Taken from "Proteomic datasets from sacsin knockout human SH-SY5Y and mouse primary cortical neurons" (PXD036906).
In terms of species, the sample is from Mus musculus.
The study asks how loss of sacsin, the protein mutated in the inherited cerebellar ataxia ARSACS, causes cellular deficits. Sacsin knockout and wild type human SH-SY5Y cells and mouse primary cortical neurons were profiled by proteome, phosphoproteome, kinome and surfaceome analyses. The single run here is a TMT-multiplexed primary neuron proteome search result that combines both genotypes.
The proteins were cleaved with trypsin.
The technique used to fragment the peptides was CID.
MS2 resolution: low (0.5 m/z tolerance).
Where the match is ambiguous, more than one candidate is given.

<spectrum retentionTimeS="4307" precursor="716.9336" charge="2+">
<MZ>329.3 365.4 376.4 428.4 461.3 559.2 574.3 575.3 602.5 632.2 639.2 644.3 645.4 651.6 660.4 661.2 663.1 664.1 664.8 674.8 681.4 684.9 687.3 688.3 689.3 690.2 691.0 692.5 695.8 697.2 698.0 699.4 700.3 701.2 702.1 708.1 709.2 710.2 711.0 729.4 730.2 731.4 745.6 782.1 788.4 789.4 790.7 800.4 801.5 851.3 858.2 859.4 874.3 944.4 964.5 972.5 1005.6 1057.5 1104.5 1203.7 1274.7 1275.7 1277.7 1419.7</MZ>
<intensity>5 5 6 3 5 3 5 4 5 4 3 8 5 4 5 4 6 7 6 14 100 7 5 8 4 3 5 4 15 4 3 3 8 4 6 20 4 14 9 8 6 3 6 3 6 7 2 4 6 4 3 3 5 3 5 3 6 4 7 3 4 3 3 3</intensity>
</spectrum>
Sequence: [TMT6plex]-VVMEQQLK[TMT6plex], 90%
Modified residues: a TMT 6/10/11-plex tag on the N-terminus and a TMT 6/10/11-plex tag on K8
Molecular formula: C58[13C]8H115N13[15N]2O17S
Fragment assignments:
376.4 y1
745.6 y4
1005.6 y6
329.3 b1
428.4 b2
559.2 b3
688.3 b4
944.4 b6
1057.5 b7
708.1 precursor-H2O^2
689.3 b4 13C